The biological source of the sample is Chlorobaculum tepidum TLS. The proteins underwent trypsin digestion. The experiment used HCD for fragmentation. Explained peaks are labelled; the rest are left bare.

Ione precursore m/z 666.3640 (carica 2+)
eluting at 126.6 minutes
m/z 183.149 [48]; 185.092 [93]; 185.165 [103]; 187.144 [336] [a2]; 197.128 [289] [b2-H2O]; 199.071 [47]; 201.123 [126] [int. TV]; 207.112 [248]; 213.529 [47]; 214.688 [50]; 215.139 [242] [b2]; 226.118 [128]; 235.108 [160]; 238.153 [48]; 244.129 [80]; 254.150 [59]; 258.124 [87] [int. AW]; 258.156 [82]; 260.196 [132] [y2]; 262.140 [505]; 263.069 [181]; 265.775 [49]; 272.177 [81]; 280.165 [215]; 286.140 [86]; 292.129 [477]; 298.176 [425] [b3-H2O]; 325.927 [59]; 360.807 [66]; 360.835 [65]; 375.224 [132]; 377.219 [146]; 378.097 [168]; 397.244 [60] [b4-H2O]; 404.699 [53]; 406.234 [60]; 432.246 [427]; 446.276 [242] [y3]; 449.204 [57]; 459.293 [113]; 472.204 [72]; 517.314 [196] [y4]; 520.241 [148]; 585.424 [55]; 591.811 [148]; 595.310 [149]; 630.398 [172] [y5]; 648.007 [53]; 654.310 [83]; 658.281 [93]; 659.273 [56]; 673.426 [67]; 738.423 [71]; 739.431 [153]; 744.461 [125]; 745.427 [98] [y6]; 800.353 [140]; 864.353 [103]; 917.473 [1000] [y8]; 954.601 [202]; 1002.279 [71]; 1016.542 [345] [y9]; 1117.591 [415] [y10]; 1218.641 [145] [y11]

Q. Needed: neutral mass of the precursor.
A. With 1.00728 as the proton mass, (m/z − 1.00728) × 2 = 1330.713 Da.

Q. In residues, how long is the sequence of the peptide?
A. The peptide has 12 residues.

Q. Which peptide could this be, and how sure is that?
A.
- ITTVGDDIAWIK (prob. 99%)
Likely interfering peptide: M(+15.99)DDPIATIAQLK (2+), giving b2 = 263.069, b3 = 378.097, y4 = 459.293, b6 = 659.273, y6 = 673.426, y7 = 744.461, y9 = 954.601